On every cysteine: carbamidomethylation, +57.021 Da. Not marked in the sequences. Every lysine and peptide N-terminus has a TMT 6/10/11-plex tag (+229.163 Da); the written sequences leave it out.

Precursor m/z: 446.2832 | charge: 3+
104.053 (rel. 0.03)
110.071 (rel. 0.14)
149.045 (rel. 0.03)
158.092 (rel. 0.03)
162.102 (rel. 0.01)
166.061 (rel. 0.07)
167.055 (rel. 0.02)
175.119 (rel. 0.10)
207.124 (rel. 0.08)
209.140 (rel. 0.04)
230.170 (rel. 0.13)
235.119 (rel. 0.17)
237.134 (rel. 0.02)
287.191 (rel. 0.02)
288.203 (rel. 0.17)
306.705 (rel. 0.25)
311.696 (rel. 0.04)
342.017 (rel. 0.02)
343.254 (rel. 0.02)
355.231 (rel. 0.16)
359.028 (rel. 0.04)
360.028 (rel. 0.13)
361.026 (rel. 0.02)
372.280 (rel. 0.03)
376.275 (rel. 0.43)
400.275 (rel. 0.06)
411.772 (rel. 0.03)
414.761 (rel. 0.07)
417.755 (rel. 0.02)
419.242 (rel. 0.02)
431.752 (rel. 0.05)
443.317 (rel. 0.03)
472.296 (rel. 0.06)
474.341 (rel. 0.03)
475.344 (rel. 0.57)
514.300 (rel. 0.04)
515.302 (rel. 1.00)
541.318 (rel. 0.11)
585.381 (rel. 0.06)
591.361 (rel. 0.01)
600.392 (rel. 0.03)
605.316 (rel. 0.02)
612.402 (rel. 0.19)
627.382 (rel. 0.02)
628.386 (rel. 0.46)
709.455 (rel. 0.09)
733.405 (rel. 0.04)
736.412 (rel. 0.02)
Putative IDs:
1. GLDIPHVK 99%
Modifications: only the fixed ones
Molecular formula: C56[13C]8H107N13[15N]2O15
Precursor error: -0.2 ppm
Explained intensity: 75%
Protein: RNA helicase (A0A2H4DJZ2)
Location: 450-457
Order not fixed by the main ion series: none
Peaks accounted for: 110.07 = Imm-H, 207.12 = int(PH-CO), 209.14 = int(HV-CO), 230.17 = whole tag, 235.12 = int(PH), 237.13 = int(HV), 287.19 = b1, 306.71 = y3(2+), 355.23 = y4(2+), 372.28 = a2, 376.28 = y1, 400.28 = b2, 411.77 = y5(2+), 431.75 = b6(2+), 475.34 = y2, 515.30 = b3, 600.39 = a4, 612.40 = y3, 628.39 = b4, 709.46 = y4

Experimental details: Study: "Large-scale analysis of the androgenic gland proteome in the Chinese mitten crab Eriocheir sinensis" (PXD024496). Organism of origin: Eriocheir sinensis. Digestion of the proteins employed trypsin. Acquisition details: instrument Q Exactive HF, fragmentation HCD.